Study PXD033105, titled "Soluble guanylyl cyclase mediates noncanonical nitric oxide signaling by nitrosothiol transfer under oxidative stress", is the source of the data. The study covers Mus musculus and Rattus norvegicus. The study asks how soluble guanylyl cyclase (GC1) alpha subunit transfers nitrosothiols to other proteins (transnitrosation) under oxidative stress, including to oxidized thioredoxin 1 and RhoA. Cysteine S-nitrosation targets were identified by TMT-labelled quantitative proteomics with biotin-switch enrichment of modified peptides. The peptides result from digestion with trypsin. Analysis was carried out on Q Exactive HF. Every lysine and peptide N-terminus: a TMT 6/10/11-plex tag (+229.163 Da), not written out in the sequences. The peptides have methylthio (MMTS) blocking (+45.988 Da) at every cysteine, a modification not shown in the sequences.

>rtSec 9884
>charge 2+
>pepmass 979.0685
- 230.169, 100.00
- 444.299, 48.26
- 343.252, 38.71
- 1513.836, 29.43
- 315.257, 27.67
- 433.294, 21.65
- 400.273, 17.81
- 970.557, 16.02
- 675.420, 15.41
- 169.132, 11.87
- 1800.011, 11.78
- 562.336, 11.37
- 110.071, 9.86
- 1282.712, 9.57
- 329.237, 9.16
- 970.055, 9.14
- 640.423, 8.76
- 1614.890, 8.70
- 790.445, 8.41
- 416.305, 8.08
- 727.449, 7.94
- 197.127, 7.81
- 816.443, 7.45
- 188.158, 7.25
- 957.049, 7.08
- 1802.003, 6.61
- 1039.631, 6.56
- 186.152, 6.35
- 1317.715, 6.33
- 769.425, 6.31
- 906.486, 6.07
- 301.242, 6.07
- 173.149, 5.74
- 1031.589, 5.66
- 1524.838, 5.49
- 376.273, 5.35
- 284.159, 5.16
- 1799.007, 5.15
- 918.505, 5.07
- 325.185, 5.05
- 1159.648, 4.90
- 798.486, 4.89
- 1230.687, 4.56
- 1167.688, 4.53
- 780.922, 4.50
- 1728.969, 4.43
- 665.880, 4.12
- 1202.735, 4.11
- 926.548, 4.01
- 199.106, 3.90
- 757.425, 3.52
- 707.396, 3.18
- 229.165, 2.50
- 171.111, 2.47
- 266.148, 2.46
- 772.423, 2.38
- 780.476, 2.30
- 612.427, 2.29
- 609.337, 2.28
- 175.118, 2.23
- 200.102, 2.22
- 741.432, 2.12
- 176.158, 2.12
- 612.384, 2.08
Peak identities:
y1	376.27
y2	433.29
y3	562.34
y4	675.42
y5	790.45
y6	918.51
y7	1031.59
y8	1159.65
y9	1230.69
y10	1317.72
y12	1513.84
y12++	757.43
y13	1614.89
b1	343.25
b2	444.30
b4	640.42
b5	727.45
b6	798.49
b7	926.55
b8	1039.63
b9	1167.69
b10	1282.71
b12	1524.84
b6-H2O	780.48
a1	315.26
a2	416.31
a4	612.43
precursor-H2O++	970.06
precursor-NH3++	970.56
PV-CO internal	169.13
TP-CO internal	171.11
PV internal	197.13
TP internal	199.11
AQ internal	200.10
PVS-H2O internal	266.15
PVS internal	284.16
tag ion	230.17
Ranked matches:
#1 LTPVSAQLQDIEGK, probability 0.99
Mods: only the fixed ones; Theoretical neutral mass: 1956.1297 Da; Precursor mass error: -3.7 ppm; Explained intensity: 75%; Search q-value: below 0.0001; Protein match: Cytochrome P450 20A1 (Cyp20a1, Q6P7D4); Order not fixed by the main ion series: P3-V4